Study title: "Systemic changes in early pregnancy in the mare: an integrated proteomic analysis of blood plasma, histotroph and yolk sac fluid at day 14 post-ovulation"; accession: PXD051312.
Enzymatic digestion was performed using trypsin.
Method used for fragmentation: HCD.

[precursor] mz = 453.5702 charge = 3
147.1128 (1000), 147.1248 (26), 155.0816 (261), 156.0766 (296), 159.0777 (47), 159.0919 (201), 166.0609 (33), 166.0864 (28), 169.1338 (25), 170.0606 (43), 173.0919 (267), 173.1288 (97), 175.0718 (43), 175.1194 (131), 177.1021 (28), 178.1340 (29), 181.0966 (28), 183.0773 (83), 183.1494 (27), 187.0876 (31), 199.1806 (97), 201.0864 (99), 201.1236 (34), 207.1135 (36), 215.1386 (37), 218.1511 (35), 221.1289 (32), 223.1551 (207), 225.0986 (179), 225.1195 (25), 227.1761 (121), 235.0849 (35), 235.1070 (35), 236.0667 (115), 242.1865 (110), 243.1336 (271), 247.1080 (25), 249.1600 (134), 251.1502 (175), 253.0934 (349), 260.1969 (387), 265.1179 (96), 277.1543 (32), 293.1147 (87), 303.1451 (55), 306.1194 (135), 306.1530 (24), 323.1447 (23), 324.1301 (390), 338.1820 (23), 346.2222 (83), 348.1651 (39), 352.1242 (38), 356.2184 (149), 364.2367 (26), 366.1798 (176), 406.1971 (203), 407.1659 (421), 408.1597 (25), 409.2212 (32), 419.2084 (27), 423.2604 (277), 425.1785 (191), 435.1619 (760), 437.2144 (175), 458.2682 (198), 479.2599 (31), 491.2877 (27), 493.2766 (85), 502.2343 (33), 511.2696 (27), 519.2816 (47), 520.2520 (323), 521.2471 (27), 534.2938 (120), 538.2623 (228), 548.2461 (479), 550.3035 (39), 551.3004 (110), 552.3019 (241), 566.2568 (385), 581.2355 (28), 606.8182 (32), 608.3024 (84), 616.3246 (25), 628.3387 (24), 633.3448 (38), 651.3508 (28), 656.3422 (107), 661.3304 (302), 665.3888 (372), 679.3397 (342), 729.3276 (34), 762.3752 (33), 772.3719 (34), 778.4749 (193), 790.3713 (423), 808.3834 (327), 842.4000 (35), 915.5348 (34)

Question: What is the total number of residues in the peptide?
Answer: 12 residues in total.

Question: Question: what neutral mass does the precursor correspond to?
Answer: Evaluating 3 × (m/z − 1.00728) gives 1357.689 Da.

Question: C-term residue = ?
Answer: Lysine [K].

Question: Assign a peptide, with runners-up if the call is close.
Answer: GAEADHIIEYLK
Chance of being right: 0.99

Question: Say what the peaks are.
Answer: 147.1128: y1; 242.1865: y2-H2O; 260.1969: y2; 324.1301: internal-ADH; 356.2184: internal-IIE; 364.2367: internal-HII; 366.1798: internal-DHI; 406.1971: internal-IEY; 423.2604: y3; 437.2144: internal-ADHI; 458.2682: y7^2+; 479.2599: internal-DHII; 493.2766: internal-HIIE; 519.2816: internal-IIEY; 534.2938: y4-H2O; 551.3004: y9^2+; 552.3019: y4; 581.2355: b6; 606.8182: y10-H2O^2+; 665.3888: y5; 778.4749: y6; 915.5348: y7

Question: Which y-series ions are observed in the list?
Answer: y1, y2, y3, y4, y5, y6, y7 and y9.

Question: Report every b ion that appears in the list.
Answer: b6.

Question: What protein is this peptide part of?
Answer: Aminoacyl tRNA synthetase complex interacting multifunctional protein 1 (AIMP1, A0A9L0SAW2), residues 24 to 35 (other genes whose proteins hold it: 1).